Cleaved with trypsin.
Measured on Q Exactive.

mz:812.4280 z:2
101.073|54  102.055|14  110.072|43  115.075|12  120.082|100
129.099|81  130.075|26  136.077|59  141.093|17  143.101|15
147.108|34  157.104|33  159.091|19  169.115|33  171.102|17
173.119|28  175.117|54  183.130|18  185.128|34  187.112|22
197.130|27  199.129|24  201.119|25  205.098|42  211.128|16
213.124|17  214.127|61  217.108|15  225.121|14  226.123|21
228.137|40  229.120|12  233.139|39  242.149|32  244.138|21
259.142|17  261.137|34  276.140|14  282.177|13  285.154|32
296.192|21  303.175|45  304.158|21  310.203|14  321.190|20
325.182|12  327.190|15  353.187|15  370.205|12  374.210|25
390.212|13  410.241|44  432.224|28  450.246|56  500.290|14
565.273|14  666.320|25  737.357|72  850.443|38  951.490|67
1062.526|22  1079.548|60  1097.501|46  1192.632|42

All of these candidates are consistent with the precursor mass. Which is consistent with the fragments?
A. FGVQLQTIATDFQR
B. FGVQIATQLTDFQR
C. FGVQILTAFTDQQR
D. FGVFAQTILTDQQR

A
Matched b and y ions by option: 12 for A, 9 for B, 6 for C and 3 for D.

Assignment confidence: firm, 99%
Explained peaks: 175.117 = y1, 303.175 = y2, 450.246 = y3, 565.273 = y4, 666.320 = y5, 737.357 = y6, 850.443 = y7, 951.490 = y8, 1079.548 = y9, 1192.632 = y10, 205.098 = b2, 432.224 = b4, 1062.526 = y9-NH3, 285.154 = int(GVQ), 120.082 = Imm-F